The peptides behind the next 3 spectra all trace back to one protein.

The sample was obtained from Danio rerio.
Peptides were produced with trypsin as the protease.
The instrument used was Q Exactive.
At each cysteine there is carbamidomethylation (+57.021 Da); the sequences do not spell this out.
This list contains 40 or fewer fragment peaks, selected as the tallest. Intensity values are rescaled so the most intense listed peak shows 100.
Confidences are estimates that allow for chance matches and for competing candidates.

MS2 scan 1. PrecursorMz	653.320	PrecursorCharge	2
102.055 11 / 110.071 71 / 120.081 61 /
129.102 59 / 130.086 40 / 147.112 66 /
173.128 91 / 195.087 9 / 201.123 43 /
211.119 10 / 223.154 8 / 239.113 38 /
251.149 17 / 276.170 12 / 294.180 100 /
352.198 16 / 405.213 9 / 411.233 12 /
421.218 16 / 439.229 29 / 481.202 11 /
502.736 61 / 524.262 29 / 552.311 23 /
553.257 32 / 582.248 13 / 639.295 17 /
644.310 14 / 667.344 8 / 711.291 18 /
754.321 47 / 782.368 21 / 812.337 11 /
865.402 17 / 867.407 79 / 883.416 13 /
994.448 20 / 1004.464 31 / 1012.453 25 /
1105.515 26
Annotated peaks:
- 147.112: y1
- 294.180: y2
- 524.262: y4
- 639.295: y5
- 754.321: y6
- 867.407: y7
- 1004.464: y8
- 502.736: y8++
- 1105.515: y9
- 553.257: y9++
- 201.123: b2
- 439.229: b4
- 552.311: b5
- 667.344: b6
- 782.368: b7
- 883.416: b8
- 1012.453: b9
- 129.102: y1-H2O
- 130.086: y1-NH3
- 276.170: y2-H2O
- 405.213: y3-H2O
- 421.218: b4-H2O
- 865.402: b8-H2O
- 994.448: b9-H2O
- 173.128: a2
- 411.233: a4
- 644.310: precursor-H2O++
- 211.119: TH-CO internal
- 223.154: HL-CO internal
- 239.113: TH internal
- 251.149: HL internal
- 352.198: LTH internal
- 481.202: HLDD internal
- 102.055: imm. E
- 110.071: imm. H
- 120.081: imm. F
Assignment: SLTHLDDTEFK, very high

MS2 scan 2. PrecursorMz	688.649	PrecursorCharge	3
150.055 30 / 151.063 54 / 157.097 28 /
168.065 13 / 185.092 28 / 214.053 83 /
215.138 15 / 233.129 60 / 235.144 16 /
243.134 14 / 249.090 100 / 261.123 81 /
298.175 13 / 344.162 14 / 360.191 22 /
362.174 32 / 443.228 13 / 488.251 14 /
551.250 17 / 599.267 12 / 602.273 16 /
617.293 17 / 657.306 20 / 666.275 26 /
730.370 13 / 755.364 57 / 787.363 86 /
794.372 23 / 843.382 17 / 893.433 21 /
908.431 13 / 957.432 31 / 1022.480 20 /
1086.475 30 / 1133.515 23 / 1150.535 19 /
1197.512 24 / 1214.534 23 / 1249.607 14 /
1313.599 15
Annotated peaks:
- 551.250: y4
- 666.275: y5
- 794.372: y6
- 957.432: y7
- 1086.475: y8
- 1214.534: y9
- 1313.599: y10
- 657.306: y10++
- 787.363: y12++
- 908.431: y14++
- 249.090: b2
- 362.174: b3
- 602.273: y5-CH4SO
- 730.370: y6-CH4SO
- 893.433: y7-CH4SO
- 1022.480: y8-CH4SO
- 1150.535: y9-CH4SO
- 1197.512: y9-NH3
- 1249.607: y10-CH4SO
- 755.364: y12-CH4SO++
- 185.092: b2-CH4SO
- 298.175: b3-CH4SO
- 344.162: b3-H2O
- 215.138: LE-CO internal
- 233.129: PY-CO internal
- 243.134: LE internal
- 261.123: PY internal
- 360.191: PYV internal
- 488.251: PYVQ internal
- 617.293: PYVQE internal
Assignment: TM[+15.9949]LEPYVQEYKDQM[+15.9949]EK, very high

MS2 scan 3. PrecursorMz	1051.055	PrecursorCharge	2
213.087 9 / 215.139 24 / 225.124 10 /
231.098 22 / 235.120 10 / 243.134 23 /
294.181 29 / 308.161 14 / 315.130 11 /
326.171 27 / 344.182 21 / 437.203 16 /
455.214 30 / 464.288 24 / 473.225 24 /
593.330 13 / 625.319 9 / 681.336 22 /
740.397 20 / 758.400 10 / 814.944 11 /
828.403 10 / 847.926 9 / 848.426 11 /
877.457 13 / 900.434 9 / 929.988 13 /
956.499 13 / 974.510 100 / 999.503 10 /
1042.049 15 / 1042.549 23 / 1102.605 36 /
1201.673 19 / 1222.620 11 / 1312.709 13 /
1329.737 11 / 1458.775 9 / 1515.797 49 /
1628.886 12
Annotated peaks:
- 294.181: y2
- 464.288: y4
- 593.330: y5
- 740.397: y6
- 877.457: y7
- 974.510: y8
- 1102.605: y9
- 1201.673: y10
- 1329.737: y11
- 1458.775: y12
- 1515.797: y13
- 758.400: y13++
- 1628.886: y14
- 814.944: y14++
- 929.988: y16++
- 243.134: b2
- 344.182: b3
- 473.225: b4
- 900.434: b8
- 999.503: b9
- 847.926: b15++
- 956.499: y8-H2O
- 1312.709: y11-NH3
- 225.124: b2-H2O
- 326.171: b3-H2O
- 455.214: b4-H2O
- 625.319: b6-H2O
- 215.139: a2
- 1042.049: precursor-H2O++
- 1042.549: precursor-NH3++
- 213.087: TE-H2O internal
- 231.098: TE internal
- 235.120: PH internal
- 315.130: GEQ internal
- 681.336: PHFEGI internal
- 848.426: b15++ isotope
Assignment: ELTELGEQVKPHFEGIFK, very high

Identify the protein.
Apolipoprotein A-Ib (apoa1b, A0A0R4IKF0).

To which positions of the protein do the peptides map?
SLTHLDDTEFK (50-60), TMLEPYVQEYKDQMEK (199-214), ELTELGEQVKPHFEGIFK (231-248).

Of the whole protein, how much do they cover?
45 of 257 residues covered (18%).